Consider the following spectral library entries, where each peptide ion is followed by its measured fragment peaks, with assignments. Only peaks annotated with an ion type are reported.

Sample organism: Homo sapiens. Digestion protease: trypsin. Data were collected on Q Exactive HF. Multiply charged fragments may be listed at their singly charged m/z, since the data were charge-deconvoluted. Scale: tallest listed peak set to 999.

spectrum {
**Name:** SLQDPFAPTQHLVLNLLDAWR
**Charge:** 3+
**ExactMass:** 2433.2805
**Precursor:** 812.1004
159.092 93 "imm(W)";
173.128 999 "a2";
175.119 172 "y1";
201.123 275 "b2";
213.087 58 "DP internal";
216.099 53 "QD-CO internal";
217.134 279 "PF-CO internal";
228.134 59 "LN internal";
244.093 399 "QD internal";
245.128 216 "PF internal";
251.150 68 "HL internal";
309.155 123 "PTQ-H2O internal";
316.165 115 "PFA internal";
327.165 119 "PTQ internal";
329.180 77 "b3";
350.219 44 "HLV internal";
357.175 43 "LQD internal";
360.154 99 "DPF internal";
361.199 51 "y2";
431.192 66 "DPFA internal";
432.236 629 "y3";
444.207 59 "b4";
464.227 196 "PTQH internal";
547.260 132 "y4";
577.308 188 "PTQHL internal";
642.321 74 "PFAPTQ internal";
660.348 186 "y5";
675.381 55 "y11++";
676.379 80 "PTQHLV internal";
773.425 101 "y6";
873.982 83 "y15++";
887.472 441 "y7";
1000.559 798 "y8";
1099.626 944 "y9";
1212.711 725 "y10";
1349.773 664 "y11";
1477.824 78 "y12";
1578.872 73 "y13";
1675.923 744 "y14";
1746.979 41 "y15"
}
Est. probability: 0.99

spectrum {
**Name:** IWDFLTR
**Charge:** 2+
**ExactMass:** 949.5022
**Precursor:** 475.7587
158.093 78 "y1-NH3";
159.092 276 "imm(W)";
175.120 295 "y1";
215.139 46 "LT internal";
233.165 65 "FL-CO internal";
235.107 122 "DF-CO internal";
259.140 267 "y2-NH3";
261.160 46 "FL internal";
263.102 147 "DF internal";
272.177 212 "a2";
276.165 77 "y2";
300.170 40 "b2";
302.112 115 "WD internal";
372.222 70 "y3-NH3";
389.251 81 "y3";
519.289 38 "y4-NH3";
536.320 837 "y4";
634.323 66 "y5-NH3";
651.344 999 "y5";
837.424 606 "y6"
}
Est. probability: 0.99

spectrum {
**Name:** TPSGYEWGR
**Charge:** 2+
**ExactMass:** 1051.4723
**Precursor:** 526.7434
157.097 69 "PS-CO internal";
158.090 39 "y1-NH3";
159.092 81 "imm(W)";
171.113 162 "a2";
175.119 269 "y1";
181.097 31 "b2-H2O";
185.092 49 "PS internal";
193.097 32 "GY-CO internal";
199.108 102 "b2";
215.115 39 "y2-NH3";
221.092 29 "GY internal";
224.103 57 "PSG-H2O internal";
232.141 56 "y2";
242.114 39 "PSG internal";
293.112 35 "YE internal";
308.123 26 "SGY internal";
401.198 59 "y3-NH3";
418.221 293 "y3";
437.169 60 "SGYE internal";
476.223 30 "y8++";
529.248 26 "y4-H2O";
547.262 158 "y4";
710.332 116 "y5";
767.347 430 "y6";
836.365 98 "y7-H2O";
854.378 999 "y7";
951.429 93 "y8"
}
Est. probability: 0.99